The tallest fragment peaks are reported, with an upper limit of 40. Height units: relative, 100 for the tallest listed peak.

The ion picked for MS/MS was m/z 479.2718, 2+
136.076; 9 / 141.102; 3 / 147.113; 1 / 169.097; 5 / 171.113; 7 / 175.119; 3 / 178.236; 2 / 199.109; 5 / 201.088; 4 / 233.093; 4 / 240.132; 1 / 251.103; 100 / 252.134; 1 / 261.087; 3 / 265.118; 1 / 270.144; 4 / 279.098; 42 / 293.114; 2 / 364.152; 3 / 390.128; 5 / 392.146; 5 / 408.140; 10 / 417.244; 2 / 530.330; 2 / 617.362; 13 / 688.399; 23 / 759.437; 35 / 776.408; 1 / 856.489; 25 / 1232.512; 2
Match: TPAASILER
Confidence: 99%
Modified residues: none; Formula: C41H72N12O14; Mass error: -0.1 ppm; Share of listed intensity explained: 38%; Bonds covered: 7 of 8; Protein: ATP-dependent RNA helicase DHX30-like (LOC113499703, A0A7E5W767); Location: 288-296; Taxon: Trichoplusia ni; Residues the ladder does not order: L7-E8
Assigned peaks:
759.437  y7+
856.489  y8+
688.399  y6+
617.362  y5+
171.113  a2+
199.109  b2+
270.144  b3+
175.119  y1+
530.330  y4+
417.244  y3+
252.134  b3-H2O+
240.132  PAA internal

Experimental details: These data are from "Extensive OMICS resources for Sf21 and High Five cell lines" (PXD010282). Species in the dataset: Spodoptera frugiperda and Trichoplusia ni. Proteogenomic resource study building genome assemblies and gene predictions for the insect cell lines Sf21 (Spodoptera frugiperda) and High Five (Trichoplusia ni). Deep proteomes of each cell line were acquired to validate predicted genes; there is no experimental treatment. The sample: strain: High Five; material: cells; extract: tryptic peptides, high pH reversed-phase prefractionated; method: MaxQuant Andromeda peak list, HCD FTMS. The digest was prepared with trypsin. The peak lists were processed by MaxQuant, which moves fragments of known charge to their 1+ m/z.